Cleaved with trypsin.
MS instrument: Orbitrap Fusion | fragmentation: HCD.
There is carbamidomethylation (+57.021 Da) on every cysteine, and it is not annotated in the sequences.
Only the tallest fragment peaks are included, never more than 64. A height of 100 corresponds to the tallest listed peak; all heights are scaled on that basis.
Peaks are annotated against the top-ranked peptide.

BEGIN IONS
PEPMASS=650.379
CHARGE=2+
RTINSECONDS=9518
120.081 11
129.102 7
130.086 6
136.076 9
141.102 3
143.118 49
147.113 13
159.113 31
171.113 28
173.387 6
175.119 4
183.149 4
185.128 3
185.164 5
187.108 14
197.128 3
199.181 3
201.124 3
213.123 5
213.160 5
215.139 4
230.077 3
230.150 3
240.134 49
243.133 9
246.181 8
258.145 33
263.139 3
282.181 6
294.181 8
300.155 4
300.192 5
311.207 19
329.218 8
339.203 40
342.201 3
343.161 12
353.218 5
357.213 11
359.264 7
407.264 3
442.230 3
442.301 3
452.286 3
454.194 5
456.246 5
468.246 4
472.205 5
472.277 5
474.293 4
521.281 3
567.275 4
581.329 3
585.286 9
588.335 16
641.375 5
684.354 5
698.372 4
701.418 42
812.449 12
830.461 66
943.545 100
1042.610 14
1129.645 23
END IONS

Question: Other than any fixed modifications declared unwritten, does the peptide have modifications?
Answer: None.

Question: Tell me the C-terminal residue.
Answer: Residue: lysine (K).

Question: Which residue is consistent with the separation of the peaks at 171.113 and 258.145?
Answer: The peaks are 87.032 apart, matching serine (S) with residue mass 87.032.

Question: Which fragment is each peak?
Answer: y1 +K at 147.113 | y2 +V at 246.181 | y3 +L at 359.264 | y4 +D at 474.293 | y5 +N at 588.335 | y6 +L at 701.418 | y7 +E at 830.461 | y8 +L at 943.545 | y8^2+ at 472.277 | y9 +V at 1042.610 | y10 +S at 1129.645 | b2 +GL at 171.113 | b3 +S at 258.145 | b4 +V at 357.213 | y1-18 at 129.102 | y1-17 at 130.086 | y7-18 at 812.449 | b3-18 at 240.134 | b4-18 at 339.203 | b5-18 at 452.286 | b6-18 at 581.329 | a2 at 143.118 | a3 at 230.150 | a4 at 329.218 | p-18^2+ at 641.375 | int(SV-28) at 159.113 | int(VL-28) at 185.164 | int(SV) at 187.108 | int(LS) at 201.124 | int(VL) at 213.160 | int(LE-28) at 215.139 | int(ND) at 230.077 | int(LE) at 243.133 | int(LSV-18) at 282.181 | int(LSV) at 300.192 | int(VLE) at 342.201 | int(LND) at 343.161 | int(NDLV) at 442.230 | int(LNDL) at 456.246 | int(ELND) at 472.205

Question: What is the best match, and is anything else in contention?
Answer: GLSVLELNDLVK
Chance of being right: 99%
Other possibilities: none found

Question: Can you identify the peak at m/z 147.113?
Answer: Peak m/z 147.113 -> y1: the last residue (K), charge 1+.

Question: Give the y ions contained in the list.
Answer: y1, y2, y3, y4, y5, y6, y7, y8, y9 and y10.

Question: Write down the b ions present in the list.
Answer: b2, b3 and b4.